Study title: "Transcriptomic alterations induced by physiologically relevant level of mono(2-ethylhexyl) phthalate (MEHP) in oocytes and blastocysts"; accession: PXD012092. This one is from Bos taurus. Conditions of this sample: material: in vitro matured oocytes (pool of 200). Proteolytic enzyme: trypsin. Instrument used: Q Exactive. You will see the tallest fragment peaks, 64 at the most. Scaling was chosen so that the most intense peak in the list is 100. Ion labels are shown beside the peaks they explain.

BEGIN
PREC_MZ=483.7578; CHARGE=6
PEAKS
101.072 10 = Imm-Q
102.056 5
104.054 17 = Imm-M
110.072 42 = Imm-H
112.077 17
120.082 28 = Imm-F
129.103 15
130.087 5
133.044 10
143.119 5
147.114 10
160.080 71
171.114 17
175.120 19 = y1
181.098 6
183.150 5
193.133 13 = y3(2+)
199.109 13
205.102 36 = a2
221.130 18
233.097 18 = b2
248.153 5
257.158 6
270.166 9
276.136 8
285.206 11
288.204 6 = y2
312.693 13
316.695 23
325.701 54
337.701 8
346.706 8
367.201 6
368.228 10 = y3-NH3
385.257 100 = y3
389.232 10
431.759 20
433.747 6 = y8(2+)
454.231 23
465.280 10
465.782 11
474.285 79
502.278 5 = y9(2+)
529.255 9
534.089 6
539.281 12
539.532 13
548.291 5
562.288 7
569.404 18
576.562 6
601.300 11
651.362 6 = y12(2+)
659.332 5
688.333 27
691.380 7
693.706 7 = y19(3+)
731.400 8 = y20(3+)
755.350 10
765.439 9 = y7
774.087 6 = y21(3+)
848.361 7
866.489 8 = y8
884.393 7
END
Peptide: MTPTFQLGDRAHLQAQVHTGSHVPLR (90%)
Modifications: none
Formula: C126H201N41O36S
Share of listed intensity explained: 35%
Bonds covered: 11 of 25
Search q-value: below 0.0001
Organism: Bos taurus
Precursor neutral mass: 2896.503 Da
Order not shown by the fragments: M1-T2, P3-F5, G8-Q14, A15-V17, G20-V23